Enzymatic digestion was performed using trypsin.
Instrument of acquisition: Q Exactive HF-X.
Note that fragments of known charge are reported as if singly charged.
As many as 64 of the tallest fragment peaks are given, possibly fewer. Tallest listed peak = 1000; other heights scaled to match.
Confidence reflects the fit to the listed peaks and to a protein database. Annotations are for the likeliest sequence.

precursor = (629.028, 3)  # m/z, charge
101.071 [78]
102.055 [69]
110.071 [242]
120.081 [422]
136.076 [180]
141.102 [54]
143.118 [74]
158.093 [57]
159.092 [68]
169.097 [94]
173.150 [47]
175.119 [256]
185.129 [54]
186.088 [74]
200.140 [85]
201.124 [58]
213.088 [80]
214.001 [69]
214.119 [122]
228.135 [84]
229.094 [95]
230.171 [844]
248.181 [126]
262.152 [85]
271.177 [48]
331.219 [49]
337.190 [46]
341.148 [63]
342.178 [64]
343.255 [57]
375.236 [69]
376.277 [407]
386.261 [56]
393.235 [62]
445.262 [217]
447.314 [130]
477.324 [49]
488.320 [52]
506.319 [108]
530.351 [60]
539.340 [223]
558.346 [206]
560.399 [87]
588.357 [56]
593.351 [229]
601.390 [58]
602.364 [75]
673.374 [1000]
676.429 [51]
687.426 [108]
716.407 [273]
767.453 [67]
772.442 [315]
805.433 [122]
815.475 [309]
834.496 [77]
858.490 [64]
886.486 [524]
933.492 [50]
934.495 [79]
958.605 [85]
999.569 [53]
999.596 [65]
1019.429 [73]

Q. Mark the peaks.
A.
| m/z | ion |
|---|---|
| 175.119 | y1 |
| 262.152 | y2 |
| 375.236 | y3 |
| 488.320 | y4 |
| 602.364 | y5 |
| 716.407 | y6 |
| 815.475 | y7 |
| 999.596 | y9 |
| 331.219 | b1 |
| 445.262 | b2 |
| 558.346 | b3 |
| 673.374 | b4 |
| 772.442 | b5 |
| 886.486 | b6 |
| 999.569 | b7 |
| 158.093 | y1-17 |
| 530.351 | a3 |
| 858.490 | a6 |
| 342.178 | int NNL |
| 230.171 | cleaved tag |

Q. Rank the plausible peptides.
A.
1. (tmt)-TNLDVNLAVNNLLSR (prob. 0.99)

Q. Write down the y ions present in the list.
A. y1, y2, y3, y4, y5, y6, y7 and y9.

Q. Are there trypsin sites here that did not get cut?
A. It has none.